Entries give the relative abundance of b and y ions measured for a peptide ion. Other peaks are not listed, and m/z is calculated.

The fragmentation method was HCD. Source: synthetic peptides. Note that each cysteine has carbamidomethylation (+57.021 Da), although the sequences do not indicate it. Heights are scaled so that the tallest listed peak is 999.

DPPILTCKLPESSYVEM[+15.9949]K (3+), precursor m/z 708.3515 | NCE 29
147.113, 238 [y1+]
213.087, 809 [b2+]
294.148, 238 [y2+]
310.140, 428 [b3+]
423.224, 143 [b4+]
522.259, 143 [y4+]
536.308, 190 [b5+]
543.245, 380 [y9++]
637.356, 190 [b6+]
676.350, 95 [b12++]
685.323, 95 [y5+]
772.355, 190 [y6+]
794.373, 190 [y13++]
797.386, 95 [b7+]
850.915, 285 [y14++]
859.387, 238 [y7+]
907.457, 190 [y15++]
925.481, 190 [b8+]
955.984, 714 [y16++]
1038.565, 143 [b9+]
1085.482, 999 [y9+]
1198.566, 143 [y10+]
1587.739, 48 [y13+]

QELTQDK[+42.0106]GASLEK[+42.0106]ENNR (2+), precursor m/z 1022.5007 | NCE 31
175.119, 50 [y1+]
258.108, 280 [b2+]
289.162, 60 [y2+]
371.193, 190 [b3+]
403.205, 210 [y3+]
472.240, 70 [b4+]
532.247, 230 [y4+]
600.299, 10 [b5+]
665.341, 10 [y11++]
702.353, 310 [y5+]
715.326, 50 [b6+]
831.396, 340 [y6+]
837.408, 10 [y14++]
885.431, 20 [b7+]
944.480, 210 [y7+]
958.471, 10 [y16++]
1013.490, 569 [b9+]
1031.512, 579 [y8+]
1102.549, 280 [y9+]
1159.570, 999 [y10+]
1329.676, 410 [y11+]
1444.703, 390 [y12+]
1572.761, 130 [y13+]
1673.809, 160 [y14+]

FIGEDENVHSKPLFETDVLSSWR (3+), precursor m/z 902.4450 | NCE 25
261.160, 300 [b2+]
318.181, 50 [b3+]
448.230, 50 [y3+]
535.262, 150 [y4+]
562.251, 50 [b5+]
628.799, 50 [b11++]
648.346, 150 [y5+]
725.372, 200 [y12++]
733.867, 100 [b13++]
747.415, 100 [y6+]
789.420, 100 [y13++]
807.402, 100 [b14++]
832.936, 100 [y14++]
862.442, 150 [y7+]
871.923, 100 [b15++]
901.465, 200 [y15++]
922.447, 50 [b16++]
963.489, 200 [y8+]
979.960, 150 [b17++]
1008.021, 50 [y17++]
1029.494, 50 [b18++]
1041.464, 50 [b9+]
1072.542, 100 [y18++]
1092.532, 150 [y9+]
1130.056, 150 [y19++]
1223.088, 999 [y21++]
1239.600, 150 [y10+]
1256.591, 100 [b11+]
1449.737, 150 [y12+]

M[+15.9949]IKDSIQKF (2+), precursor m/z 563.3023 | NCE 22
166.086, 60 [y1+]
261.127, 90 [b2+]
294.181, 390 [y2+]
389.222, 40 [b3+]
416.715, 110 [b7++]
422.240, 90 [y3+]
480.763, 390 [b8++]
504.249, 120 [b4+]
591.281, 40 [b5+]
622.356, 130 [y5+]
704.365, 330 [b6+]
737.383, 100 [y6+]
832.423, 999 [b7+]
865.478, 190 [y7+]
960.518, 40 [b8+]

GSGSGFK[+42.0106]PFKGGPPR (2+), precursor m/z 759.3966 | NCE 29
175.119, 10 [y1+]
272.172, 10 [y2+]
289.114, 10 [b4+]
346.136, 10 [b5+]
369.224, 50 [y3+]
426.246, 30 [y4+]
428.245, 20 [y8++]
483.267, 170 [y5+]
493.204, 40 [b6+]
513.298, 120 [y9++]
586.832, 60 [y10++]
611.362, 50 [y6+]
615.343, 120 [y11++]
658.859, 100 [y12++]
663.310, 50 [b7+]
687.370, 150 [y13++]
730.886, 50 [y14++]
758.431, 40 [y7+]
855.484, 999 [y8+]
1025.589, 150 [y9+]
1092.547, 10 [b11+]
1149.569, 20 [b12+]
1172.657, 40 [y10+]
1229.679, 60 [y11+]

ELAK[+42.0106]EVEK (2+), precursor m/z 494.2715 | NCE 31
147.113, 250 [y1+]
243.134, 80 [b2+]
276.155, 180 [y2+]
337.690, 110 [y5++]
373.208, 290 [y6++]
375.224, 200 [y3+]
429.750, 50 [y7++]
504.266, 519 [y4+]
674.372, 509 [y5+]
745.409, 999 [y6+]
858.493, 40 [y7+]

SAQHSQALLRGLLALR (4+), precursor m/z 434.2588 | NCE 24
159.076, 174 [b2+]
175.119, 29 [y1+]
288.203, 29 [y2+]
320.146, 29 [b6++]
359.240, 87 [y3+]
399.769, 14 [y7++]
424.194, 29 [b4+]
456.311, 246 [y8++]
472.324, 29 [y4+]
483.300, 174 [y13+++]
512.853, 290 [y9++]
520.639, 999 [b15+++]
525.986, 232 [y14+++]
548.372, 434 [y10++]
549.665, 449 [y15+++]
575.310, 29 [b11++]
612.401, 72 [y11++]
631.852, 43 [b12++]
639.284, 29 [b6+]
642.430, 29 [y6+]
655.917, 261 [y12++]
710.322, 43 [b7+]
724.446, 101 [y13++]

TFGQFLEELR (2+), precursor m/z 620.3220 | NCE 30
175.119, 70 [y1+]
249.123, 280 [b2+]
288.203, 100 [y2+]
306.145, 60 [b3+]
417.246, 70 [y3+]
434.203, 40 [b4+]
546.288, 190 [y4+]
569.798, 20 [y9++]
581.272, 30 [b5+]
659.372, 270 [y5+]
806.441, 480 [y6+]
934.499, 110 [y7+]
991.521, 999 [y8+]
1138.589, 20 [y9+]

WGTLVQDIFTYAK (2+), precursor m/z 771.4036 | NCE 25
147.113, 170 [y1+]
218.150, 320 [y2+]
244.108, 200 [b2+]
345.156, 480 [b3+]
381.213, 220 [y3+]
458.240, 230 [b4+]
482.261, 280 [y4+]
542.787, 40 [y9++]
557.308, 300 [b5+]
599.329, 20 [y10++]
629.329, 300 [y5+]
649.853, 90 [y11++]
685.367, 60 [b6+]
742.413, 140 [y6+]
800.394, 60 [b7+]
857.440, 390 [y7+]
913.478, 60 [b8+]
985.499, 999 [y8+]
1060.546, 30 [b9+]
1084.567, 759 [y9+]
1161.594, 20 [b10+]
1197.651, 290 [y10+]
1298.699, 140 [y11+]
1324.657, 20 [b11+]
1355.721, 180 [y12+]
1395.694, 30 [b12+]

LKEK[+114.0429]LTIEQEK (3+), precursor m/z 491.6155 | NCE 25
147.113, 80 [y1+]
242.186, 120 [b2+]
276.155, 50 [y2+]
307.187, 160 [b4++]
323.674, 160 [y5++]
363.729, 310 [b5++]
371.229, 40 [b3+]
374.198, 200 [y6++]
404.214, 110 [y3+]
414.253, 390 [b6++]
430.740, 50 [y7++]
470.795, 80 [b7++]
533.257, 869 [y4+]
535.316, 20 [b8++]
551.809, 40 [y8++]
599.346, 20 [b9++]
613.367, 380 [b4+]
616.330, 140 [y9++]
646.341, 999 [y5+]
663.867, 10 [b10++]
680.378, 420 [y10++]
726.451, 290 [b5+]
747.388, 919 [y6+]
827.499, 230 [b6+]
860.472, 170 [y7+]
940.583, 20 [b7+]

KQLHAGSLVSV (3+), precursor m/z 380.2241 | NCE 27
118.086, 779 [y1+]
205.118, 999 [y2+]
254.156, 30 [b4++]
257.161, 20 [b2+]
289.674, 40 [b5++]
304.187, 10 [y3+]
318.185, 150 [b6++]
361.701, 709 [b7++]
370.245, 30 [b3+]
418.243, 669 [b8++]
467.777, 130 [b9++]
507.304, 130 [b4+]
511.293, 40 [b10++]
561.324, 40 [y6+]
578.341, 80 [b5+]
635.362, 50 [b6+]
722.394, 420 [b7+]
835.478, 519 [b8+]
934.547, 60 [b9+]

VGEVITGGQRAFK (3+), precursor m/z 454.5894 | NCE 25
147.113, 20 [y1+]
157.097, 110 [b2+]
286.140, 170 [b3+]
382.214, 40 [y7++]
385.208, 20 [b4+]
432.738, 180 [y8++]
489.280, 300 [y9++]
538.814, 250 [y10++]
603.336, 260 [y11++]
631.846, 999 [y12++]
706.399, 10 [y6+]
763.421, 70 [y7+]
864.469, 100 [y8+]
977.553, 20 [y9+]

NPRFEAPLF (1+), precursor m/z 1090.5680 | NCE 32
212.103, 150 [b2+]
279.170, 40 [y2+]
368.204, 370 [b3+]
376.223, 290 [y3+]
447.260, 140 [y4+]
515.273, 130 [b4+]
644.315, 999 [b5+]
715.352, 490 [b6+]
723.371, 30 [y6+]
812.405, 40 [b7+]
879.472, 480 [y7+]
925.489, 230 [b8+]
976.525, 170 [y8+]